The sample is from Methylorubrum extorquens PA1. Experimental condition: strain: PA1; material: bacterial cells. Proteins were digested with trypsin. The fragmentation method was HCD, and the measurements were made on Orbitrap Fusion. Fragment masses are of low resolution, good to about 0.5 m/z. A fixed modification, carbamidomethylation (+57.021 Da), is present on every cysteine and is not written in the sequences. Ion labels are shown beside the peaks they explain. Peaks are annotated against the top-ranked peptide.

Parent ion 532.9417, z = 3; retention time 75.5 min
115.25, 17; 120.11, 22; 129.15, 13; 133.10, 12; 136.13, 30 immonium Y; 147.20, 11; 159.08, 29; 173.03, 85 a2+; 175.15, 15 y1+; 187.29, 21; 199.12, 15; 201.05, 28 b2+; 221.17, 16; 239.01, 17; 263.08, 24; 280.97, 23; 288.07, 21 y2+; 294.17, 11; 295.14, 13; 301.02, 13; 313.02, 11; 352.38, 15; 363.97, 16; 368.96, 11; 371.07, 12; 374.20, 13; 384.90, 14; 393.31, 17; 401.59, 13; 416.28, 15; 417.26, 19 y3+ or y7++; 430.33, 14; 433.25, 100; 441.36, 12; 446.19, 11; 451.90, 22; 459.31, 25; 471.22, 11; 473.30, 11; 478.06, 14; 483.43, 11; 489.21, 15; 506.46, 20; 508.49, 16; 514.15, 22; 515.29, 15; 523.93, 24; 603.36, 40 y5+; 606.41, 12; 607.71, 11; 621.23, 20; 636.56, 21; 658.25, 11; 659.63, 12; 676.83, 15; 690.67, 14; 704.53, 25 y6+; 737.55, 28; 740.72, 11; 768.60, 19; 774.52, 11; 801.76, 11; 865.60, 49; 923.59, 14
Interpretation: SLYVTLSETADELR
Probability correct: 0.99
Chemical formula: C69H113N17O26; Calculated mass: 1595.8043 Da; Matched intensity: 21%; Backbone bonds with an ion: 5 of 13; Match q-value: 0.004; Residues whose order the peaks leave open: S1-L2, Y3-E8, A10-E12